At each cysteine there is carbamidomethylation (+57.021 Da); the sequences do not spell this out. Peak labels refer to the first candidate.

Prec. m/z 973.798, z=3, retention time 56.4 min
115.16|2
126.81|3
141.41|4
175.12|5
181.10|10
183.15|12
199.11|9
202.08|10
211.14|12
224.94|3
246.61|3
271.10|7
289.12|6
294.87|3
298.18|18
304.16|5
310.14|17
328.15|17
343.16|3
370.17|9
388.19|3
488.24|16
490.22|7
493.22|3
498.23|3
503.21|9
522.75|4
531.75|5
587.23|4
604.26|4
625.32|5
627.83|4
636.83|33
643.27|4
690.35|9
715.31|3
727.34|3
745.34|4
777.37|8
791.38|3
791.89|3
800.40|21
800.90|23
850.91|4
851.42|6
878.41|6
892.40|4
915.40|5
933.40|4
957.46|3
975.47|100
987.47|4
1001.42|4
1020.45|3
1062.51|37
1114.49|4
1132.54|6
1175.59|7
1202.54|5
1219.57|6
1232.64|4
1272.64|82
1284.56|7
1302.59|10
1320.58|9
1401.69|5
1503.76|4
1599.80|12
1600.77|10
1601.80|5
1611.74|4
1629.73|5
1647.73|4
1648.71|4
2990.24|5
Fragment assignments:
  175.12 y1 +R
  304.16 y2 +E
  490.22 y4 +GE
  690.35 y6 +SL
  777.37 y7 +S
  878.41 y8 +T
  975.47 y9 +P
  488.24 y9^2
  1062.51 y10 +S
  531.75 y10^2
  1175.59 y11 +L
  1272.64 y12 +P
  636.83 y12^2
  1401.69 y13 +E
  1599.80 y15 +PT
  800.40 y15^2
  850.91 y16^2 +T
  202.08 b2 +SN
  289.12 b3 +S
  388.19 b4 +V
  503.21 b5 +D
  604.26 b6 +T
  1219.57 b13
  1320.58 b14 +T
  1647.73 b17 +PTE
  957.46 y9-H2O
  522.75 y10-H2O^2
  627.83 y12-H2O^2
  791.38 y15-H2O^2
  791.89 y15-NH3^2
  271.10 b3-H2O
  370.17 b4-H2O
  587.23 b6-NH3
  643.27 b7-H2O
  1001.42 b11-H2O
  1114.49 b12-H2O
  1302.59 b14-H2O
  1629.73 b17-H2O
  181.10 internal TP-H2O
  183.15 internal PL-CO
  199.11 internal TP
  211.14 internal PL
  298.18 internal PLS
  310.14 internal PTE-H2O
  328.15 internal PTE
  343.16 internal TGPS
  625.32 internal PTEPLS
  800.90 y15^2 13C
  851.42 y16^2 13C
Interpretation: SNSVDTGPSSSLSTPTEPLSPTSSLGEER (confidence 99%)
Modifications: none
Calculated monoisotopic mass: 2918.3629 Da
Intensity explained: 85%
Source protein: Glycogen [starch] synthase, muscle (Gys1, Q9Z1E4)
Position in protein: 709-737
Species: Mus musculus
Order not fixed by the main ion series: S1-N2, G7-S13, P15-T16, S24-L25, G26-E27

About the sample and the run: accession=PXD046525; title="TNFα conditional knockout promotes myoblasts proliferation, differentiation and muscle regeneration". Sample species: Mus musculus. The sample: material: primary myoblasts; genotype: floxed control (Tnf flox); time: 2 days differentiation; extract: cytoplasmic protein fraction. Proteolysis was carried out with trypsin. Run on Orbitrap Exploris 480, fragmented with HCD.